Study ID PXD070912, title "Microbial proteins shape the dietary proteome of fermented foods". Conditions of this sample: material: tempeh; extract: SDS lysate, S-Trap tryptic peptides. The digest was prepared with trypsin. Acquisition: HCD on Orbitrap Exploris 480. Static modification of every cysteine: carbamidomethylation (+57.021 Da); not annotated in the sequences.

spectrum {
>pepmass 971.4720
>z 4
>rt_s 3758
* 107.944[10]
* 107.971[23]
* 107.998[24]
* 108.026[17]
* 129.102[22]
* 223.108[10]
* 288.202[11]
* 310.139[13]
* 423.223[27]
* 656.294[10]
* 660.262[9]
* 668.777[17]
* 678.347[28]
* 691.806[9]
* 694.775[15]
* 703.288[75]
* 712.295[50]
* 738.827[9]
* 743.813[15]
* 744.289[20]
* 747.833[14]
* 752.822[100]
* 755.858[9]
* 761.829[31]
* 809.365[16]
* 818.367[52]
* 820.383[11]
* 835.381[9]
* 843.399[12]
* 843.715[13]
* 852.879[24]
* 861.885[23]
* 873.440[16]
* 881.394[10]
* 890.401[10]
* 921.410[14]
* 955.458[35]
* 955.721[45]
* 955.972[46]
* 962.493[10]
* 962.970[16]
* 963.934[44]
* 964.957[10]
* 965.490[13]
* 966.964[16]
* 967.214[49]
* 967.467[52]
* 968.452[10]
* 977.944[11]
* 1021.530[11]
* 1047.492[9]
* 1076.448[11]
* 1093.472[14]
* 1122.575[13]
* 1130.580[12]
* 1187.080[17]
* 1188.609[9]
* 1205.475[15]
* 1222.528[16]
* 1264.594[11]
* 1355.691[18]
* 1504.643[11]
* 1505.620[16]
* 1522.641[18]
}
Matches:
1. M(+15.99)ATHFEHLAEQAKESDITAGKDTPQGSIEALQAGER | 90%
Modified residues: oxidation on M1
Chemical formula: C163H260N48O60S
Mass error: +2.5 ppm
Share of listed intensity explained: 27%
Bonds covered: 10 of 35
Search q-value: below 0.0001
Order not fixed by the main ion series: M1-L8, A9-Q11, S15-D16, T18-T23, P24-Q25, G26-I28, E29-R36
Explained peaks:
mz,ion
656.29,b11++
678.35,y13++
691.81,b12++
755.86,b13++
820.38,b14++
843.40,b23+++
873.44,y8
921.41,b16++
955.97,y19-H2O++
966.96,parent-H2O++++
967.21,parent-NH3++++
967.47,y28+++
977.94,b17++
1021.53,y20++
1122.58,y22++
1130.58,y11
1187.08,y23++
1264.59,b23++
1355.69,y13